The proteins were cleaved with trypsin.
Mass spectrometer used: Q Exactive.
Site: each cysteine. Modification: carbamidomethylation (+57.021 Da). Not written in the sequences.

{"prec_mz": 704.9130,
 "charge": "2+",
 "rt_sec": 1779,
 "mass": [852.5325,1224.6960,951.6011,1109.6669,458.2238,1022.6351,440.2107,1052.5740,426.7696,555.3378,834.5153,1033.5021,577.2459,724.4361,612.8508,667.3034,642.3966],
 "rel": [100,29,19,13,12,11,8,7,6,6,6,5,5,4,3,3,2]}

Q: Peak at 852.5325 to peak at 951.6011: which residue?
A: The peaks are 99.0686 apart, matching valine (V) with residue mass 99.0684.

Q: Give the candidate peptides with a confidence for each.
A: ALDSAVPLREPLK (firm, 99%)

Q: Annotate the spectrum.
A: y7^2 = 426.7696; b5-18 = 440.2107; b5 = 458.2238; y10^2 = 555.3378; y11^2 = 612.8508; y5 = 642.3966; y7-18 = 834.5153; y7 = 852.5325; y8 = 951.6011; y9 = 1022.6351; b10 = 1052.5740; y10 = 1109.6669; y11 = 1224.6960

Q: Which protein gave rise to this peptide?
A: Heterodimeric geranylgeranyl pyrophosphate synthase large subunit 1, chloroplastic (GGPPS1, P34802), residues 90 to 102; number of other genes with the same peptide: 1.

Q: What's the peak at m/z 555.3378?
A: At m/z 555.3378 the ion is y10^2, which denotes the last 10 residues (SAVPLREPLK), charge 2+.

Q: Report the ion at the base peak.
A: The annotation at m/z 852.5325 is y7, which stands for the last 7 residues (PLREPLK), charge 1+.